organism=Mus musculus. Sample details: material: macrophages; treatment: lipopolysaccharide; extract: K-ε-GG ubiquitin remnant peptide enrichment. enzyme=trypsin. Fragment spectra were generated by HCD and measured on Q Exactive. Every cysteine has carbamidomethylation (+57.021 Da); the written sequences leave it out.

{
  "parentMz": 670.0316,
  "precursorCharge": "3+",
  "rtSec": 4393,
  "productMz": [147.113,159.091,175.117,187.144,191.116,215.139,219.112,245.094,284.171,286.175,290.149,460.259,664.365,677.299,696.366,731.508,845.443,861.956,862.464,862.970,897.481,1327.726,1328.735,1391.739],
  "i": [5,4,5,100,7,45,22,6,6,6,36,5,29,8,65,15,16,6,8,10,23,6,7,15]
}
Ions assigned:
mz,ion
147.113,y1 +K
284.171,y2 +H
897.481,y7
1391.739,y11
696.366,y11++
861.956,y14++ +FAI
215.139,b2 +TL
286.175,b3 +A
862.970,b15++
1327.726,y11-CH4SO
664.365,y11-CH4SO++
187.144,a2
191.116,int(AF-CO)
219.112,int(AF)
245.094,int(PM[Oxidation])
290.149,int(AFA)
159.091,imm(W)
862.464,y14++ iso1
1328.735,y11-CH4SO iso1
Top hit: TLAFAIPM[Oxidation]IHSVLQWHK (fairly confident)
PTMs: oxidation on M8
Formula: C95H146N24O22S
Mass error: -1.7 ppm
Share of listed intensity explained: 89%
Cleavages seen: 6 of 16
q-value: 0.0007
Source protein: ATP-dependent RNA helicase DDX24 (Ddx24, Q9ESV0)
Observed mass: 2007.073 Da
Order not shown by the fragments: T1-L2, F4-I6, P7-H10, S11-W15